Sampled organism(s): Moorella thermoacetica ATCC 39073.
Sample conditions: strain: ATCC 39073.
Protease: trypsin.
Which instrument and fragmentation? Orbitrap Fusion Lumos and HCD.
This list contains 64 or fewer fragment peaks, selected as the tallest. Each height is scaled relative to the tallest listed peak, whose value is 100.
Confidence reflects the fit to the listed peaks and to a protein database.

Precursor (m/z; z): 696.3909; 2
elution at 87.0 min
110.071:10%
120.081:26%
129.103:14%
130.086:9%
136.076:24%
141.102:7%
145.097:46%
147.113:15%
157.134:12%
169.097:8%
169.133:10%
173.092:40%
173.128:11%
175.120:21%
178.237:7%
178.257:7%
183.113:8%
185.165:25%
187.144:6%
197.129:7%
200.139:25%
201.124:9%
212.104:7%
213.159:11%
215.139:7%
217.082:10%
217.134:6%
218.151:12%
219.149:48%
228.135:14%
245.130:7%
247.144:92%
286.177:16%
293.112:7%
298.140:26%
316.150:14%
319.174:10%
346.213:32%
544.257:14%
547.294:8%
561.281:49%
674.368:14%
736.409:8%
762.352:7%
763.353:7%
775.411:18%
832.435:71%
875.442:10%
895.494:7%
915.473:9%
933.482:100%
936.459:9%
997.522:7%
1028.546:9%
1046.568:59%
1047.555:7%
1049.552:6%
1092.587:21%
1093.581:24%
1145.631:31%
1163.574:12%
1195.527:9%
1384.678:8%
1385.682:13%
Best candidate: VFVLTGTLPGMTR - secure, 99%
Modifications: none; Formula: C63H106N16O17S; Calculated mass: 1390.7643 Da; Cleavages seen: 8 of 12; Order taken from the database: V1-F2, P9-T12
Identified fragments: imm(F) 120.081, y1 175.120, int VL-CO 185.165, int LT-CO 187.144, int LT-H2O 197.129, int VL 213.159, int LT 215.139, a2 219.149, b2 247.144, b3 346.213, y5-NH3 544.257, y5 561.281, y6 674.368, y7 775.411, y8 832.435, y9-H2O 915.473, y9 933.482, y10 1046.568, y11 1145.631